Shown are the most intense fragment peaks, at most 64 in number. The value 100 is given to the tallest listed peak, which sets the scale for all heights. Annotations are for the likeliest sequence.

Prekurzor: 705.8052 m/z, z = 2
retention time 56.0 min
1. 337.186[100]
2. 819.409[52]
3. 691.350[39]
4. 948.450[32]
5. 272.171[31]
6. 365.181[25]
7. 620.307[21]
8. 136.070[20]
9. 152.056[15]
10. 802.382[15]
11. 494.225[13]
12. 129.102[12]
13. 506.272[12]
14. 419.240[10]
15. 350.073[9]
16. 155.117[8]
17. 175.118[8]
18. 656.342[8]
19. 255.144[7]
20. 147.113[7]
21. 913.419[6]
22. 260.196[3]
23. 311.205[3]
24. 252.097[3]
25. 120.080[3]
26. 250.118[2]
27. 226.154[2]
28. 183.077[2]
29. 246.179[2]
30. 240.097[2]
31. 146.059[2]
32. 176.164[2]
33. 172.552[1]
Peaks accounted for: 175.118 -> y1; 272.171 -> y2; 419.240 -> y3; 506.272 -> y4; 620.307 -> y5; 691.350 -> y6; 819.409 -> y7; 948.450 -> y8; 183.077 -> b2; 350.073 -> b3; 255.144 -> y2-NH3; 802.382 -> y7-NH3; 252.097 -> b3-H3PO4; 365.181 -> b4-H3PO4; 494.225 -> b5-H3PO4; 120.080 -> imm F
ID: [Gln->pyro-Glu]-QAS[Phospho]LEQANSFPR
Reliability: very strong
Modified residues: cyclisation to pyroglutamate on the N-terminus and phosphorylation on S3
Monoisotopic mass: 1409.5977 Da
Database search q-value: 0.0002
Taxon: Homo sapiens
Measured neutral mass: 1409.596 Da
Residues whose order the peaks leave open: Q1-A2

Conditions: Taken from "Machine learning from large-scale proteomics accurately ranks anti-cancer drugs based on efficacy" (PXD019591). The sample was prepared from Homo sapiens. Conditions of this sample: material: cancer cell line. Digest: trypsin. Instrument for these spectra: Q Exactive Plus.